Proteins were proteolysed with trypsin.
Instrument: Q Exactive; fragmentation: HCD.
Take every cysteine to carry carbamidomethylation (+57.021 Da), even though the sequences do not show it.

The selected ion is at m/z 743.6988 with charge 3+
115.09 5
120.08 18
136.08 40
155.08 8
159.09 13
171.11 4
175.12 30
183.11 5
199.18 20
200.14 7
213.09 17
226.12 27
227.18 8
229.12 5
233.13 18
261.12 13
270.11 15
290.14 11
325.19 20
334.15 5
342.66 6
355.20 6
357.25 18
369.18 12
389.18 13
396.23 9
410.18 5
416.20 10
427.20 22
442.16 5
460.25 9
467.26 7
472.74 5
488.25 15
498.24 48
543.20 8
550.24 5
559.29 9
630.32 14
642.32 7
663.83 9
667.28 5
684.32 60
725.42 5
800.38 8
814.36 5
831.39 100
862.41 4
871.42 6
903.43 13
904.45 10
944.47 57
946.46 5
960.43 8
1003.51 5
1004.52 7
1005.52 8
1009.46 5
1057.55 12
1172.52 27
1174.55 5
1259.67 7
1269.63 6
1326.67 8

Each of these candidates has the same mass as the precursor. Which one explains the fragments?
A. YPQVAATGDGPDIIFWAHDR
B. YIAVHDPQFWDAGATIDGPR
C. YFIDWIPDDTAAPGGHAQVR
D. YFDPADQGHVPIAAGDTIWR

A
Matched b and y fragment ions: 24 for A, 1 for B, 2 for C and 1 for D.

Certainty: secure
Annotation: imm F at 120.08; imm Y at 136.08; GP internal at 155.08; imm W at 159.09; VA internal at 171.11; y1 at 175.12; II-28 internal at 199.18; PD internal at 213.09; PQ internal at 226.12; II internal at 227.18; DI internal at 229.12; a2 at 233.13; b2 at 261.12; DGP internal at 270.11; y2 at 290.14; PQV internal at 325.19; y5-17(2+) at 334.15; y5(2+) at 342.66; b3 at 389.18; PQVA internal at 396.23; y3-17 at 410.18; y6(2+) at 416.20; y3 at 427.20; a4 at 460.25; PQVAA internal at 467.26; y7(2+) at 472.74; b4 at 488.25; y4 at 498.24; b5 at 559.29; b6 at 630.32; y11(2+) at 663.83; y5 at 684.32; y14(2+) at 800.38; y6-17 at 814.36; y6 at 831.39; y16-18(2+) at 862.41; y16(2+) at 871.42; b9 at 903.43; y7 at 944.47; b10 at 960.43; y8 at 1057.55; b12 at 1172.52; y10 at 1269.63; y11 at 1326.67